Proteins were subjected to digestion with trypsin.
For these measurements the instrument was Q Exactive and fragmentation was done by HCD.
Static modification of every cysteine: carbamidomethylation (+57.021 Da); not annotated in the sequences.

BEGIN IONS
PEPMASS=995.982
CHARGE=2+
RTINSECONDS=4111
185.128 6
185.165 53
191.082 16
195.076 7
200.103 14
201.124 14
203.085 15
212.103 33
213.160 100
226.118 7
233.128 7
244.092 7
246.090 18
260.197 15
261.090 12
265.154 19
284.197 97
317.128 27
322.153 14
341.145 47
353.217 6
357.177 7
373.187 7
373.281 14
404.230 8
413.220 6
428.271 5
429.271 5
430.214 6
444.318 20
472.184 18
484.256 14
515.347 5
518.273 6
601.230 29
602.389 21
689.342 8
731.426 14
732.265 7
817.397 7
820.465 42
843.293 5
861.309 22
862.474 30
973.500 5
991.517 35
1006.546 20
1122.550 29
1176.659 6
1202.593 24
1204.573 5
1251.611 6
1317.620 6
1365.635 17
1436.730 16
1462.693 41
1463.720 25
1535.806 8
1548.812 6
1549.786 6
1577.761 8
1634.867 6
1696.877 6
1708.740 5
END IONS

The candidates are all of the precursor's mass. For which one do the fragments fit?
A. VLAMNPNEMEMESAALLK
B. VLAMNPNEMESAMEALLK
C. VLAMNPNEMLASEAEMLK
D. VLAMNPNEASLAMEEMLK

A, i.e. VLAMNPNEMEMESAALLK. Ion matches (b and y): 14 for A, 11 for B, 8 for C and 7 for D.

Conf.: highly likely, 90%
Matched peaks: 260.197 -> y2 +LK; 373.281 -> y3 +L; 444.318 -> y4 +A; 515.347 -> y5 +A; 602.389 -> y6 +S; 731.426 -> y7 +E; 862.474 -> y8 +M; 991.517 -> y9 +E; 1122.550 -> y10 +M; 1251.611 -> y11 +E; 1365.635 -> y12 +N; 1462.693 -> y13 +P; 213.160 -> b2 +VL; 284.197 -> b3 +A; 973.500 -> y9-H2O; 185.165 -> a2; 185.128 -> internal LA; 203.085 -> internal AM; 212.103 -> internal NP; 244.092 -> internal NE; 246.090 -> internal MN; 261.090 -> internal EM; 317.128 -> internal AMN; 341.145 -> internal PNE; 430.214 -> internal LAMN; 472.184 -> internal PNEM; 601.230 -> internal PNEME; 732.265 -> internal PNEMEM